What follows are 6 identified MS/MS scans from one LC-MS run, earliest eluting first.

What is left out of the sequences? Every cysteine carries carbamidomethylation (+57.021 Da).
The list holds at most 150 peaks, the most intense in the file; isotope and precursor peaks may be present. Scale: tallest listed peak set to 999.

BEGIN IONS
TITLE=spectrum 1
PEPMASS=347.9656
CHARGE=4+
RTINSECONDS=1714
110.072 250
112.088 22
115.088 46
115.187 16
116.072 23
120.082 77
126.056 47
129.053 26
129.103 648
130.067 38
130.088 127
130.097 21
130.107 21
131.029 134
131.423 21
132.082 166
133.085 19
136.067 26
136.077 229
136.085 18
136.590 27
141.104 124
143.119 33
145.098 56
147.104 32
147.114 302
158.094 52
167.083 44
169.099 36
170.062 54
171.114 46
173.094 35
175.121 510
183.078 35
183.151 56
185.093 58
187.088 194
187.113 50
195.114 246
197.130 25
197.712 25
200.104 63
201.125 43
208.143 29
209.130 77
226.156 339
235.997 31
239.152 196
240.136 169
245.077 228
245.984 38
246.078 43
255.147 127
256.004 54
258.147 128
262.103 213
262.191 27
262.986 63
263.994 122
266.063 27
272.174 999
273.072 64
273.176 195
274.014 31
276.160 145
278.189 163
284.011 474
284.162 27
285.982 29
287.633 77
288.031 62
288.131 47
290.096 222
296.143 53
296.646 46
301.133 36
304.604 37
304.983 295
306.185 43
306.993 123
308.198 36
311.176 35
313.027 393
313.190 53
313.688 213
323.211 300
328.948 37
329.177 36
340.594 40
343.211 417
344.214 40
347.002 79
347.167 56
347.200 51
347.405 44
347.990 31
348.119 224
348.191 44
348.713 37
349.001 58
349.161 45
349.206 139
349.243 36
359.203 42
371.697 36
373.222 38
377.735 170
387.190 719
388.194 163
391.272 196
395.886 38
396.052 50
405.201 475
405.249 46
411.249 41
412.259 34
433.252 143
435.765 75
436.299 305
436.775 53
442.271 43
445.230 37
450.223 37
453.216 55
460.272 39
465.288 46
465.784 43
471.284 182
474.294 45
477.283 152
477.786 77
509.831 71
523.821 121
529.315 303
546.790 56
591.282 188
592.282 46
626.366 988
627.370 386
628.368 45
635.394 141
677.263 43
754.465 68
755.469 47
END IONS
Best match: KPPLAQKPSVAPR
Match probability: 99%
Formula: C63H109N19O16 | Matched intensity: 39% | Bond coverage: 10 of 12 | Residues whose order the peaks leave open: K1-P2, A5-Q6
Annotated peaks:
- y(2), 272.17
- y(6), 626.37
- y(1), 175.12
- y(3), 343.21
- y(6) M+1, 627.37
- b(2), 226.16
- b(4), 436.30
- y(5), 529.32
- b(3), 323.21
- y(6)++, 313.69
- y(2) M+1, 273.18
- y(7)++, 377.74
- int SVA-H2O, 240.14
- y(9)++, 477.28
- y(8)-NH3++, 433.25
- b(6), 635.39
- int SVA, 258.15
- y(2)-NH3, 255.15
- b(10)++, 523.82
- b(2)-NH3, 209.13
- y(9)++ M+1, 477.79
- y(7), 754.47
- int LAQ, 313.19
- y(1)-NH3, 158.09
- y(7) M+1, 755.47
- b(9)-H2O++, 465.29
- y(6) M+2, 628.37
- b(9)++, 474.29
- b(9)-NH3++, 465.78
- b(3)-NH3, 306.19
- y(3) M+1, 344.21
- int PPL, 308.20
- int KPSV, 412.26
- b(2)-H2O, 208.14
- int PSV, 284.16
- y(2)++, 136.59
- imm R-NH3, 112.09

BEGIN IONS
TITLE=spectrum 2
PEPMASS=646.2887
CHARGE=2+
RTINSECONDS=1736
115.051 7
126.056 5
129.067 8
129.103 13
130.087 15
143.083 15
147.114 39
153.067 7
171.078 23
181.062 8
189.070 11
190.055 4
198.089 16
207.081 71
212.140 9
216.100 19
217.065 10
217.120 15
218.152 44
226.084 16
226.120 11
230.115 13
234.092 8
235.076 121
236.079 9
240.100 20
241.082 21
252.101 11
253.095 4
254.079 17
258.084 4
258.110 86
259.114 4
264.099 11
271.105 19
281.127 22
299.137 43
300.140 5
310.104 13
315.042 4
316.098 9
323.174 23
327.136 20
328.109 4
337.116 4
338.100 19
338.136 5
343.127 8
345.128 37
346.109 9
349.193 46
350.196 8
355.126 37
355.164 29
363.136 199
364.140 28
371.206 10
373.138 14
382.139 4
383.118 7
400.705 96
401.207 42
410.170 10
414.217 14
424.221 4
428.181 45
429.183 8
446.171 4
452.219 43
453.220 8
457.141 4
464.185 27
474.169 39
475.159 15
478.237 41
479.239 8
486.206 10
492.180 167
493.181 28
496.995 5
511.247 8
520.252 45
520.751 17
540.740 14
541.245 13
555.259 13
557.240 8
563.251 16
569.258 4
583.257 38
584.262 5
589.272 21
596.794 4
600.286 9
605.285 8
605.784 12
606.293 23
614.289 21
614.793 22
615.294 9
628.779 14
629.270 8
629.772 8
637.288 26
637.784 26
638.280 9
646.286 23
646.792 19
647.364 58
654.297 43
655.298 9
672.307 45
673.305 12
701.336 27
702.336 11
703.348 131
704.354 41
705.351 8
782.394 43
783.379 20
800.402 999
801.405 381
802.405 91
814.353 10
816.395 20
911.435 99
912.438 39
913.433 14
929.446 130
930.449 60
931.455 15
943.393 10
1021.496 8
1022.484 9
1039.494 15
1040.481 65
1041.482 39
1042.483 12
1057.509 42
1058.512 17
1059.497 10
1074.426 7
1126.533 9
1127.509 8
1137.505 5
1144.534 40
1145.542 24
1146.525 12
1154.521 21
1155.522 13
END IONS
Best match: M(+15.99)SQEPPQEMAK
Match probability: 99%
Formula: C52H86N14O20S2 | Matched intensity: 84% | Bond coverage: 10 of 10 | Residues whose order the peaks leave open: none
Annotated peaks:
- y(7), 800.40
- y(7) M+1, 801.41
- b(3), 363.14
- b(4), 492.18
- y(6), 703.35
- y(8), 929.45
- b(2), 235.08
- y(8)-H2O, 911.44
- y(7)++, 400.71
- y(7) M+2, 802.41
- int QE, 258.11
- a(2), 207.08
- y(9)-NH3, 1040.48
- y(8) M+1, 930.45
- y(3), 349.19
- b(4)-CH4SO, 428.18
- y(9)-H2O++, 520.25
- y(2), 218.15
- y(7)-H2O, 782.39
- int QEPP, 452.22
- int PPQEMA, 654.30
- b(3)-CH4SO, 299.14
- y(9), 1057.51
- y(7)++ M+1, 401.21
- y(6) M+1, 704.35
- y(4), 478.24
- y(10), 1144.53
- y(8)-H2O M+1, 912.44
- y(1), 147.11
- b(4)-H2O, 474.17
- y(9)-NH3 M+1, 1041.48
- int PPQEM, 583.26
- b(3)-H2O, 345.13
- int QEP, 355.16
- b(4) M+1, 493.18
- b(3) M+1, 364.14
- a(4), 464.19
- precursor-H2O++, 637.29
- precursor-H2O++ M+1, 637.78
- y(10) M+1, 1145.54
- int PPQ, 323.17
- y(5), 606.29
- precursor++, 646.29
- b(2)-CH4SO, 171.08
- precursor-CH4SO++ M+1, 614.79
- y(5)-NH3, 589.27
- precursor-CH4SO++, 614.29
- y(7)-NH3, 783.38
- int QE-H2O, 240.10
- precursor++ M+1, 646.79
- int SQ, 216.10
- y(9)-H2O++ M+1, 520.75
- y(9) M+1, 1058.51
- int SQ-H2O, 198.09
- y(9)-H2O, 1039.49
- y(8) M+2, 931.46
- y(1)-NH3, 130.09
- y(8)-H2O M+2, 913.43
- y(1)-H2O, 129.10
- int QE-CO, 230.12
- y(9)-NH3 M+2, 1042.48
- int PQ, 226.12
- b(8), 943.39
- int PQEM, 486.21
- b(2)-H2O, 217.07
- b(7), 814.35
- b(3)-NH3, 346.11
- precursor-H2O++ M+2, 638.28
- int PPQEMA M+1, 655.30
- precursor-CH4SO++ M+2, 615.29
- b(2) M+1, 236.08
- y(10)-H2O, 1126.53
- y(6) M+2, 705.35
- y(10)-NH3, 1127.51
- b(4)-CH4SO M+1, 429.18
- y(3) M+1, 350.20
- int QEPP M+1, 453.22
- y(4) M+1, 479.24
- int PQEMA, 557.24
- b(9), 1074.43
- int PPQEM M+1, 584.26
- b(3)-CH4SO M+1, 300.14
- int QE M+1, 259.11

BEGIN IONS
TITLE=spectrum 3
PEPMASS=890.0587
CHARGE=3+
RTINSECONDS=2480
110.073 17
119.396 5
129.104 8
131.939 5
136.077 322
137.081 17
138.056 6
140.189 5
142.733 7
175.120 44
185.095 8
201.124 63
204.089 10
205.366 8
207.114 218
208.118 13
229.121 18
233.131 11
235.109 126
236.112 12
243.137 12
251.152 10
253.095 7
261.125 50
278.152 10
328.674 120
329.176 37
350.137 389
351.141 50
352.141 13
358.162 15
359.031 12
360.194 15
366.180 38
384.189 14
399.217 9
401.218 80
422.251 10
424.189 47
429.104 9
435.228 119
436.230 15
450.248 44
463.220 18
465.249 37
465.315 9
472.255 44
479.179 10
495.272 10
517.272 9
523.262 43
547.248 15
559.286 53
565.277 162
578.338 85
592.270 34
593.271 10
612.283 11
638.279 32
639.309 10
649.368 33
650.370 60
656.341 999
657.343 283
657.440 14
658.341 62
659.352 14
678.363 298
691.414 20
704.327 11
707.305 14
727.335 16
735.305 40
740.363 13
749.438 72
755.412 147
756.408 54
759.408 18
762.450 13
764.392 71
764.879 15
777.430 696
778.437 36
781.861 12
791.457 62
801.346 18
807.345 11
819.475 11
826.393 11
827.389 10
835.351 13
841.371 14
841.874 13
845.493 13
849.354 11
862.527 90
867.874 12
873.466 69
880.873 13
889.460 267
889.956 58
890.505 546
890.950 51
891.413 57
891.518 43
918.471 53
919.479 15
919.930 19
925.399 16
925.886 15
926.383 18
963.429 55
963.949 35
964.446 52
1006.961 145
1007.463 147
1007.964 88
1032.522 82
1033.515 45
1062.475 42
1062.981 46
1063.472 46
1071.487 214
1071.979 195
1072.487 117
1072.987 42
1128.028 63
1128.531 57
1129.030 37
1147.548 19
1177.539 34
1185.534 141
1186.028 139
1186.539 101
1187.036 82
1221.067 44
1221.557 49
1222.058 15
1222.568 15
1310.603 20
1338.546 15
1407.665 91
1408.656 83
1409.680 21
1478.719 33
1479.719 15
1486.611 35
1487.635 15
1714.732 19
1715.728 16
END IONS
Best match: YADIESSNYM(+15.99)APYDNYVPSAPER
Match probability: 99%
Formula: C117H166N28O42S | Matched intensity: 41% | Bond coverage: 16 of 22 | Residues whose order the peaks leave open: Y1-A2, S6-M10, P21-E22
Annotated peaks:
- y(6), 656.34
- b(3), 350.14
- imm Y, 136.08
- y(6) M+1, 657.34
- a(2), 207.11
- y(10)-H2O++, 565.28
- y(7), 755.41
- b(2), 235.11
- y(6)++, 328.67
- a(4), 435.23
- y(12), 1407.67
- y(9), 1032.52
- y(3), 401.22
- int DI-CO, 201.12
- y(6) M+2, 658.34
- y(7) M+1, 756.41
- y(5), 559.29
- y(8), 918.47
- int PY, 261.13
- b(3) M+1, 351.14
- y(1), 175.12
- y(4), 472.26
- y(6)++ M+1, 329.18
- b(5), 592.27
- y(13), 1478.72
- y(11), 1310.60
- y(10), 1147.55
- int DI, 229.12
- b(4), 463.22
- imm Y M+1, 137.08
- int YVP, 360.19
- y(13) M+1, 1479.72
- y(8) M+1, 919.48
- int DIE, 358.16
- a(4) M+1, 436.23
- y(3)-NH3, 384.19
- a(2) M+1, 208.12
- b(3) M+2, 352.14
- int IE, 243.14
- b(2) M+1, 236.11
- y(12)++, 704.33
- int PY-CO, 233.13
- y(6)-NH3, 639.31
- b(5) M+1, 593.27
- int PS, 185.10

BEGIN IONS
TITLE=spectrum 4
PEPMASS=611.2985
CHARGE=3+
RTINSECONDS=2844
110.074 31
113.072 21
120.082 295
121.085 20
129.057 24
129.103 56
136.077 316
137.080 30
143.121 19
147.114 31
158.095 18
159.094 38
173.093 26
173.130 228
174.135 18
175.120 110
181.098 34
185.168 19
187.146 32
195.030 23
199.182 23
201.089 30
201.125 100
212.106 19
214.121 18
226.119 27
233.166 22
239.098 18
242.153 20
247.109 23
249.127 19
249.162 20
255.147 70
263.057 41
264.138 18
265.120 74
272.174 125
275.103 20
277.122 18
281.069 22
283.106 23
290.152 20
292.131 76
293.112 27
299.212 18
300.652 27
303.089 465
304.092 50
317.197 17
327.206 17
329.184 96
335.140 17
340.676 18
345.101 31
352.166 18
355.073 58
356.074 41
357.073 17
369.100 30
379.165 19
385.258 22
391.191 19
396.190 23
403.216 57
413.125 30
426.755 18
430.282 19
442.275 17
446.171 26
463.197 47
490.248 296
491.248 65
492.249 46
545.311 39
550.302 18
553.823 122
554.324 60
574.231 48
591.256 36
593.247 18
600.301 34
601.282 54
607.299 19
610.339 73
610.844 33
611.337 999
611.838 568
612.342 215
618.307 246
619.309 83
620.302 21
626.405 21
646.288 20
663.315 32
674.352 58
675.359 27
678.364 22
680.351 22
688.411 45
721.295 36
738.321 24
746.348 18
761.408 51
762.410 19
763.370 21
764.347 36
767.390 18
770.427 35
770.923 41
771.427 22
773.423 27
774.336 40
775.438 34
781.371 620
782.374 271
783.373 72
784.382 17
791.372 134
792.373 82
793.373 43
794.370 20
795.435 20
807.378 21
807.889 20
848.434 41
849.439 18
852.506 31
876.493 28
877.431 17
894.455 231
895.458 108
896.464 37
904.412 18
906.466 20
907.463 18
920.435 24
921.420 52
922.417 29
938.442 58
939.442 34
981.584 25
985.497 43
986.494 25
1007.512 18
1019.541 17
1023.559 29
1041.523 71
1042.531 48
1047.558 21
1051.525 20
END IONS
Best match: SLQYGNQFIYQSMPR
Match probability: 99%
Formula: C82H122N22O24S | Matched intensity: 48% | Bond coverage: 11 of 14 | Residues whose order the peaks leave open: S1-L2, Y4-N6
Annotated peaks:
- y(6), 781.37
- imm Y, 136.08
- y(4), 490.25
- imm F, 120.08
- y(6) M+1, 782.37
- y(5), 618.31
- y(7), 894.46
- a(2), 173.13
- b(7), 791.37
- y(2), 272.17
- y(1), 175.12
- y(7) M+1, 895.46
- b(2), 201.13
- b(3), 329.18
- y(5) M+1, 619.31
- b(7) M+1, 792.37
- int QY, 292.13
- y(6) M+2, 783.37
- y(8), 1041.52
- y(2)-NH3, 255.15
- y(4) M+1, 491.25
- b(8), 938.44
- y(3), 403.22
- y(5)-NH3, 601.28
- b(8)-NH3, 921.42
- y(8) M+1, 1042.53
- int QYGN, 463.20
- int IYQS, 492.25
- b(7) M+2, 793.37
- y(7) M+2, 896.46
- y(6)-NH3, 764.35
- b(8) M+1, 939.44
- y(5)-H2O, 600.30
- b(6), 663.32
- imm Y M+1, 137.08
- b(8)-NH3 M+1, 922.42
- y(5)-H2O++, 300.65
- b(8)-H2O, 920.44
- y(13)-H2O++, 807.38
- b(9), 1051.53
- int LQ, 242.15
- imm F M+1, 121.09
- b(7) M+3, 794.37
- b(6)-NH3, 646.29
- y(6)++, 391.19
- int YQS, 379.17
- a(2) M+1, 174.14
- int QY-CO, 264.14
- y(1)-NH3, 158.10
- y(6) M+3, 784.38
- y(7)-NH3, 877.43
- int YGN, 335.14

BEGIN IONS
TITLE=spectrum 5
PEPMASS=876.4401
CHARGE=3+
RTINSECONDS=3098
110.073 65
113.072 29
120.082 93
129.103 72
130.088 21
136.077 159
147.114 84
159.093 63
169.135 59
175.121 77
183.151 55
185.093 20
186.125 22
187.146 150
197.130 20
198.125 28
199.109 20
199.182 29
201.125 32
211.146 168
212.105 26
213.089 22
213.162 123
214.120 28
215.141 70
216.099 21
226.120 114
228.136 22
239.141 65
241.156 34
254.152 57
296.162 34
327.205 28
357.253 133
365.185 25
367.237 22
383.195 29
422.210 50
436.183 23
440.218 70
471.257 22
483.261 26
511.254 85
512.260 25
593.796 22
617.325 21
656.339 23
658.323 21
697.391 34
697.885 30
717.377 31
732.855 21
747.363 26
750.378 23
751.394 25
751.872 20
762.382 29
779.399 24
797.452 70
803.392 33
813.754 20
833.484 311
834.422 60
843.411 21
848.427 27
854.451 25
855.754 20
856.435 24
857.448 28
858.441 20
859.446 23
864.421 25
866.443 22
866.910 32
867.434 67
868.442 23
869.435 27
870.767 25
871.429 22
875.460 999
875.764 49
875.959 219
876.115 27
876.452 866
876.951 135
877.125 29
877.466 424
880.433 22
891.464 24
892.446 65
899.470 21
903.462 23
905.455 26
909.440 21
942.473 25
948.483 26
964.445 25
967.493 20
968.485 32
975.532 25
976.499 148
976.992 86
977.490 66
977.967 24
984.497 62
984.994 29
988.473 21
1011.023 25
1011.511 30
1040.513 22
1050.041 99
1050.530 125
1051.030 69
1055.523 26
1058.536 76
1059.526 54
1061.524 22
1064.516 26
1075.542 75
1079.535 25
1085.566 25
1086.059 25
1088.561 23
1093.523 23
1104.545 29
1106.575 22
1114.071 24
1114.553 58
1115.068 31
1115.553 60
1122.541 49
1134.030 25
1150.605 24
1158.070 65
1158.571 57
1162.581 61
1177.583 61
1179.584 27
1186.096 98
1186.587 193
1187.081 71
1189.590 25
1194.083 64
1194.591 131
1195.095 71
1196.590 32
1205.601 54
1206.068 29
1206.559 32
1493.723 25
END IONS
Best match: (+42.01)-TLGSGAFGQVVEATAHGLSHSQATMK
Match probability: 90%
Formula: C112H179N33O38S | Matched intensity: 18% | Bond coverage: 9 of 25 | Residues whose order the peaks leave open: T1-L2, G3-S4, G8-V10, E12-A15, H16-M25
Annotated peaks:
- y(19)++, 976.50
- y(20)++, 1050.04
- y(24)++, 1186.10
- imm F, 120.08
- y(19)++ M+1, 976.99
- b(6)-H2O, 511.25
- y(1), 147.11
- y(1)-H2O, 129.10
- b(5)-H2O, 440.22
- y(19)++ M+2, 977.49
- imm H, 110.07
- b(2)-H2O, 239.14
- y(9)-H2O, 984.50
- y(24)-NH3++, 1177.58
- y(16)++, 834.42
- b(11), 1059.53
- b(3)-H2O, 296.16
- y(11), 1196.59
- b(4)-H2O, 383.20
- int QVV, 327.21
- y(11)-NH3, 1179.58
- b(10)-H2O, 942.47
- y(21)++, 1085.57
- precursor-NH3+++, 870.77
- y(21)++ M+1, 1086.06
- b(6)-H2O M+1, 512.26
- y(22)++, 1114.07
- y(8)-H2O, 871.43
- int SGA, 216.10
- y(1)-NH3, 130.09
- b(7)-H2O, 658.32
- b(9)-H2O, 843.41
- y(19)-H2O++, 967.49

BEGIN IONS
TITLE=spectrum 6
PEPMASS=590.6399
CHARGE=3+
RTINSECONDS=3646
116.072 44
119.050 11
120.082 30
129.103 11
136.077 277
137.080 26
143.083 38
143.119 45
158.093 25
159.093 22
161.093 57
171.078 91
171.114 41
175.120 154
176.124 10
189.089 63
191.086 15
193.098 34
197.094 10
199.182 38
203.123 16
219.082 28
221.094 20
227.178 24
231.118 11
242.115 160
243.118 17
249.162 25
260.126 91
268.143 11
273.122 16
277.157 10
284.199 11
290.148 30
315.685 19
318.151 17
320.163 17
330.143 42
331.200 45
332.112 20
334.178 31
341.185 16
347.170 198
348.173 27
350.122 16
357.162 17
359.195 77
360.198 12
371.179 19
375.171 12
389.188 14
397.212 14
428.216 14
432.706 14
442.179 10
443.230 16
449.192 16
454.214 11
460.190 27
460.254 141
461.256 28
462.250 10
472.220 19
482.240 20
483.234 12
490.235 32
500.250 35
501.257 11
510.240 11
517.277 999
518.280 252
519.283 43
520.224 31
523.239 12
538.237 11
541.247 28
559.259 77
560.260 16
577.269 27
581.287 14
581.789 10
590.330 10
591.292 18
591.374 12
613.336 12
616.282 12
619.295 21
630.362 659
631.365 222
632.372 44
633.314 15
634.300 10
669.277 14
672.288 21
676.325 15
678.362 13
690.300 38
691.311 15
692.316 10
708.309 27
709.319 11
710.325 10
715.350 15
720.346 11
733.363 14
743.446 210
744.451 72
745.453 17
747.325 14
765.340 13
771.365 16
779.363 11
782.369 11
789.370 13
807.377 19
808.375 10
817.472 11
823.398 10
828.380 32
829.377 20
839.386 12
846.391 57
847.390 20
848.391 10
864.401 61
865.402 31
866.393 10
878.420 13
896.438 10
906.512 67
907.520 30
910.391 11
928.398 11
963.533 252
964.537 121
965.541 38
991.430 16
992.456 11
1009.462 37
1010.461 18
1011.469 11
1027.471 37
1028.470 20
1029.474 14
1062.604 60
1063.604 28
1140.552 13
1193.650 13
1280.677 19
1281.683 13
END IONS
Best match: STAVMSMVGYILGLGDR
Match probability: 90%
Alternative assignments: STAVMSMVGYIIGLGDR (prob. 10%)
Formula: C76H128N20O24S2 | Matched intensity: 86% | Bond coverage: 15 of 16 | Residues whose order the peaks leave open: S1-T2
Annotated peaks (best match):
- y(5), 517.28
- y(6), 630.36
- imm Y, 136.08
- y(5) M+1, 518.28
- y(9), 963.53
- y(6) M+1, 631.37
- y(7), 743.45
- y(3), 347.17
- b(3)-H2O, 242.12
- y(1), 175.12
- y(4), 460.25
- y(9) M+1, 964.54
- b(3), 260.13
- b(2)-H2O, 171.08
- b(4), 359.20
- b(6)-H2O, 559.26
- y(7) M+1, 744.45
- y(8), 906.51
- b(2), 189.09
- b(9), 864.40
- y(10), 1062.60
- b(9)-H2O, 846.39
- a(2), 161.09
- a(4), 331.20
- int AV-CO, 143.12
- y(6) M+2, 632.37
- y(5) M+2, 519.28
- y(3)-NH3, 330.14
- int AV, 171.11
- int IL-CO, 199.18
- b(7)-H2O, 690.30
- y(9) M+2, 965.54
- b(10), 1027.47
- b(10)-H2O, 1009.46
- y(5)-NH3, 500.25
- int GY-CO, 193.10
- b(5), 490.24
- b(9) M+1, 865.40
- int GYI, 334.18
- y(2), 290.15
- y(8) M+1, 907.52
- int MS, 219.08
- y(10) M+1, 1063.60
- y(4) M+1, 461.26
- y(3) M+1, 348.17
- b(6), 577.27
- b(7), 708.31
- imm Y M+1, 137.08
- int YI-CO, 249.16
- y(1)-NH3, 158.09
- int IL, 227.18
- b(9)-H2O M+1, 847.39
- int MSM-H2O, 332.11
- b(10) M+1, 1028.47
- int GY, 221.09
- y(6)++, 315.69
- b(8), 807.38
- y(12), 1280.68
- b(10)-H2O M+1, 1010.46
- b(3)-H2O M+1, 243.12
- int VGY, 320.16
- y(7) M+2, 745.45
- int VMS, 318.15
- int MSM, 350.12
- b(6)-H2O M+1, 560.26
- b(4)-H2O, 341.19
- int VM-CO, 203.12
- int VMSM, 449.19
- y(2)-NH3, 273.12
- y(4)-NH3, 443.23
- int MS-CO, 191.09
- b(10) M+2, 1029.47
- int AVMS, 389.19
- y(11), 1193.65
- b(8)-H2O, 789.37
- b(11), 1140.55
- y(12) M+1, 1281.68
- int SMVG, 375.17
- y(6)-NH3, 613.34
- b(4) M+1, 360.20
- int VM, 231.12
- y(5)-NH3 M+1, 501.26
- int ILG, 284.20
- b(10)-H2O M+2, 1011.47
- b(7) M+1, 709.32
- int YI, 277.16
- b(9)-H2O M+2, 848.39
- y(1) M+1, 176.12
- b(7) M+2, 710.33
- b(8) M+1, 808.38

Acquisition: Derived from Homo sapiens. Proteins were cut into peptides with trypsin. Tandem mass spectra were obtained by HCD.